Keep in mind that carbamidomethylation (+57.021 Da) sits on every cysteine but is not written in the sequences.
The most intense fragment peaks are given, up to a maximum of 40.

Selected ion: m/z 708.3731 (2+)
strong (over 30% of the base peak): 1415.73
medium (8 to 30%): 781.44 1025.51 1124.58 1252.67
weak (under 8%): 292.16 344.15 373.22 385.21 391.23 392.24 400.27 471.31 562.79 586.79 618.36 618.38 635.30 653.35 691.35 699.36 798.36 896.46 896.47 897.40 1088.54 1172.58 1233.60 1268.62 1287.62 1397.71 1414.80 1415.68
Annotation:
precursor	1415.73
y9	1124.58
y8	1025.51
y10	1252.67
y6	781.44
y5	618.38
b3	391.23
y7	896.46
b5	635.30
b2	292.16
y9(2+)	562.79
precursor-H2O(2+)	699.36
b9(2+)	586.79
b6	798.36
y4	471.31
b3-H2O	373.22
y3	400.27
b9	1172.58
Candidate: YKVEDYFARPK (firm)
Modifications: none; Precursor error: +5.0 ppm; Intensity explained: 88%; Cleavages seen: 9 of 10; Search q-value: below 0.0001; Observed mass: 1414.732 Da; Order taken from the database: P10-K11

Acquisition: Sample source (organism): Chryseobacterium nematophagum. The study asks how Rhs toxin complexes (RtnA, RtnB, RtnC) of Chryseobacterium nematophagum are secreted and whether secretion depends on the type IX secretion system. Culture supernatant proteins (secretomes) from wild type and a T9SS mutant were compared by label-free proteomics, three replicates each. Sample conditions: material: culture supernatant (secreted proteins); genotype: wild type; time: overnight culture; extract: TCA precipitation. The protease here was trypsin. Instrument = timsTOF HT.